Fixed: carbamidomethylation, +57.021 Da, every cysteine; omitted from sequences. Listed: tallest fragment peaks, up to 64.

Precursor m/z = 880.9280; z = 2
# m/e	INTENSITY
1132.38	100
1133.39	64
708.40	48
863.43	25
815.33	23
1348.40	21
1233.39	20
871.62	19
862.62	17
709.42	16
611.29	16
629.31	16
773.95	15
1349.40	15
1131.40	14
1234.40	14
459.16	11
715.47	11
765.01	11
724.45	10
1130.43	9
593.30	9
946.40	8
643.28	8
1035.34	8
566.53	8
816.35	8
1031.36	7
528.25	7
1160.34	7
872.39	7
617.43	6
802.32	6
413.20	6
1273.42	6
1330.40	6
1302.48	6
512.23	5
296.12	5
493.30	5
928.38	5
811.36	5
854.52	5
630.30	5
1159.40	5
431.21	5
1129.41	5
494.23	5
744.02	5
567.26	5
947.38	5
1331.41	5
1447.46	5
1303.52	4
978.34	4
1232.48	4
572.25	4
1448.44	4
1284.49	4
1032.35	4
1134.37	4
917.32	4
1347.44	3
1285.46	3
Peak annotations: 459.16 [y3] | 572.25 [y4] | 643.28 [y5] | 815.33 [y7] | 978.34 [y8] | 1035.34 [y9] | 1132.38 [y10] | 1233.39 [y11] | 617.43 [y11++] | 1348.40 [y12] | 724.45 [y13++] | 773.95 [y14++] | 413.20 [b4] | 528.25 [b5] | 629.31 [b6] | 946.40 [b9] | 1302.48 [b13] | 1330.40 [y12-H2O] | 715.47 [y13-H2O++] | 765.01 [y14-H2O++] | 296.12 [b3-H2O] | 611.29 [b6-H2O] | 708.40 [b7-H2O] | 928.38 [b9-H2O] | 1284.49 [b13-H2O] | 871.62 [parent-H2O++] | 630.30 [b6 isotope] | 709.42 [b7-H2O isotope] | 816.35 [y7 isotope] | 947.38 [b9 isotope] | 1133.39 [y10 isotope] | 1234.40 [y11 isotope] | 1285.46 [b13-H2O isotope] | 1303.52 [b13 isotope] | 1349.40 [y12 isotope]
Peptide call: LTVVDTPGYGDAINCR(+10.01)
Conf.: very high, 99%
Mods: a heavy SILAC label on R16
Molecular formula: C68[13C]6H119N17[15N]4O26S

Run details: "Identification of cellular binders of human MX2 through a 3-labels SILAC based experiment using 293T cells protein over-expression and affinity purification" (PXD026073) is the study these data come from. Organism of origin: Homo sapiens. Recorded for this sample: strain: 293T; material: cell lysate; extract: streptavidin affinity purification. Digestion: trypsin. Spectra were acquired on LTQ Orbitrap Velos. Fragments were measured at unit resolution, so match them within 0.5 m/z.